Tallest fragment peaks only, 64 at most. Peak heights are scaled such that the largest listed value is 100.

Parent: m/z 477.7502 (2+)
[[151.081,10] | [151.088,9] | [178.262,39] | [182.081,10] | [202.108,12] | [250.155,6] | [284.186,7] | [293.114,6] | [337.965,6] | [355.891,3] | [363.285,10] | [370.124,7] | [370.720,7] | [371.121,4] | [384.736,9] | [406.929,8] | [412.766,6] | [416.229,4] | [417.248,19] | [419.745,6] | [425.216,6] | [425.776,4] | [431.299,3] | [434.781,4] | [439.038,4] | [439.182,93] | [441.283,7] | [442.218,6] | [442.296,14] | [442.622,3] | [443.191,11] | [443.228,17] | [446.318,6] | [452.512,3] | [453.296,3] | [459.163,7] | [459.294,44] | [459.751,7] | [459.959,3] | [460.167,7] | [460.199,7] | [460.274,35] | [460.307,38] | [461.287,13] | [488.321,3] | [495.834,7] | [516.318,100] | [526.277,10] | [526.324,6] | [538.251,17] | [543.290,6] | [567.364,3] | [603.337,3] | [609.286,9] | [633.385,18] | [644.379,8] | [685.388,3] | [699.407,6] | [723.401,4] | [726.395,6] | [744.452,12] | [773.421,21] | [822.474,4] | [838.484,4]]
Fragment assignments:
m/z 182.081: y(1) +Y
m/z 439.182: y(4) +GAE
m/z 538.251: y(5) +V
m/z 609.286: y(6) +A
m/z 417.248: b(4)
m/z 516.318: b(5) +V
m/z 644.379: b(7) +GA
m/z 773.421: b(8) +E
m/z 293.114: y(2)-H2O
m/z 488.321: a(5)
Best candidate: FVVAVGAEY (prob. 99%)
Mods: none
Formula: C46H67N9O13
Theoretical neutral mass: 953.4858 Da
Precursor mass error: +0.0 ppm
Backbone bonds with an ion: 5 of 8
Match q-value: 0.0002
Source protein: NADH dehydrogenase [ubiquinone] 1 beta subcomplex subunit 3 (NDUFB3, O43676)
Residues: 78-86
Organism: Homo sapiens
Residues whose order the peaks leave open: F1-V3, G6-A7

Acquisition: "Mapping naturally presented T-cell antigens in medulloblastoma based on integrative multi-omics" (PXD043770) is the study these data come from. Sampled organism(s): Homo sapiens. Recorded for this sample: material: brain tumor tissue; clinical group: medulloblastoma; extract: HLA class I immunoprecipitation (W6/32). No digest: the peptides were measured without adding a protease. The instrument was Orbitrap Fusion Lumos, and the fragmentation method was CID.